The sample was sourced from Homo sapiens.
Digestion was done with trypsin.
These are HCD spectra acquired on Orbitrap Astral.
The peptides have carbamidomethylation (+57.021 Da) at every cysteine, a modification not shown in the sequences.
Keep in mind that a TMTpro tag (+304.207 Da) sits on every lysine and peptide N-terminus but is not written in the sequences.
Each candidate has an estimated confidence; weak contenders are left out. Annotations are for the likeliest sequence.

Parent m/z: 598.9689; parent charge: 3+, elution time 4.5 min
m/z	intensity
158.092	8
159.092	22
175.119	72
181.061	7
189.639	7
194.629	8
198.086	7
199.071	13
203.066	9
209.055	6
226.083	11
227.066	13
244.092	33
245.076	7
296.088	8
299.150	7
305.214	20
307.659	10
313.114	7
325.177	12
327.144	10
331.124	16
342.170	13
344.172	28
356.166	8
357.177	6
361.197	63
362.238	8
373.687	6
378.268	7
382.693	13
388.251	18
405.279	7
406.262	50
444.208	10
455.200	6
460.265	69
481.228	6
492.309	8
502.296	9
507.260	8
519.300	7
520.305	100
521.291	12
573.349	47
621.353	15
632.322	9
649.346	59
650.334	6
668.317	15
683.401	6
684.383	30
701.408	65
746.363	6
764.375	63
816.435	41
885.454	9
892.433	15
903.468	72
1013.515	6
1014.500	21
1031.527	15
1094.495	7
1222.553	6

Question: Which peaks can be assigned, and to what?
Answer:
m/z 175.119: y1 +R
m/z 361.197: y2 +W
m/z 460.265: y3 +V
m/z 573.349: y4 +L
m/z 701.408: y5 +Q
m/z 816.435: y6 +D
m/z 903.468: y7 +S
m/z 1031.527: y8 +Q
m/z 406.262: b1 +T
m/z 520.305: b2 +N
m/z 649.346: b3 +E
m/z 764.375: b4 +D
m/z 892.433: b5 +Q
m/z 1094.495: b7 +SD
m/z 1222.553: b8 +Q
m/z 158.092: y1-NH3
m/z 344.172: y2-NH3
m/z 684.383: y5-NH3
m/z 885.454: y7-H2O
m/z 1013.515: y8-H2O
m/z 1014.500: y8-NH3
m/z 507.260: y8-H2O++
m/z 502.296: b2-H2O
m/z 632.322: b3-NH3
m/z 746.363: b4-H2O
m/z 378.268: a1
m/z 492.309: a2
m/z 621.353: a3
m/z 203.066: internal-SD
m/z 226.083: internal-NE-H2O
m/z 227.066: internal-ED-H2O
m/z 244.092: internal-NE
m/z 245.076: internal-ED
m/z 313.114: internal-DQS-H2O
m/z 331.124: internal-DQS
m/z 357.177: internal-DQL
m/z 444.208: internal-SDQL
m/z 159.092: imm. W
m/z 305.214: tag ion

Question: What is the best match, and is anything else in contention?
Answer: TNEDQSDQLVWR, probability 99%

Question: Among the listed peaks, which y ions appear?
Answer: y1, y2, y3, y4, y5, y6, y7 and y8.

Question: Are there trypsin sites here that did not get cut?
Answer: None.